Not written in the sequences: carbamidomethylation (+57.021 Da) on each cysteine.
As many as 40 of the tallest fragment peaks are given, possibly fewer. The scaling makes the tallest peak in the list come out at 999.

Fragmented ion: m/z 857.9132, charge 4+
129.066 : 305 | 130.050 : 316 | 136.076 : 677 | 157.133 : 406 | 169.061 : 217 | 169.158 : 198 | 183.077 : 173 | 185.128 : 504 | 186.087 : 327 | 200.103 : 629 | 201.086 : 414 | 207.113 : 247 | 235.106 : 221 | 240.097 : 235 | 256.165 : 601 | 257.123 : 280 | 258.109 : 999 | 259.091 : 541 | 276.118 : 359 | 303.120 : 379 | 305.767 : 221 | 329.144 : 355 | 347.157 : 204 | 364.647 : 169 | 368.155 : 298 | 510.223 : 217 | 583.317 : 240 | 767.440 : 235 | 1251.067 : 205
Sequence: ALAAQQLAEQQRLAEQQAAEGQEGAGAEAYAQE
Assignment confidence: 0.60
Observed mass: 3427.624 Da
Identified fragments: 129.066 is internal-GA, 130.050 is y1-H2O, 136.076 is imm Y, 157.133 is a2, 183.077 is internal-AE-H2O, 185.128 is b2, 186.087 is internal-GQ, 200.103 is internal-AQ, 201.086 is internal-AE, 207.113 is internal-AY-CO, 235.106 is internal-AY, 256.165 is b3, 257.123 is internal-QQ, 258.109 is y2-H2O, 259.091 is y2-NH3, 276.118 is y2, 329.144 is y3-H2O, 347.157 is y3, 510.223 is y4, 583.317 is b6, 767.440 is b8

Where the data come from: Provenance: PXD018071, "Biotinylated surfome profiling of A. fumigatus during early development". This one is from Aspergillus fumigatus CEA10. Experimental condition: strain: CEA10; extract: SDS buffer extract. Protease used: trypsin. Measurements were performed with Q Exactive HF as the instrument.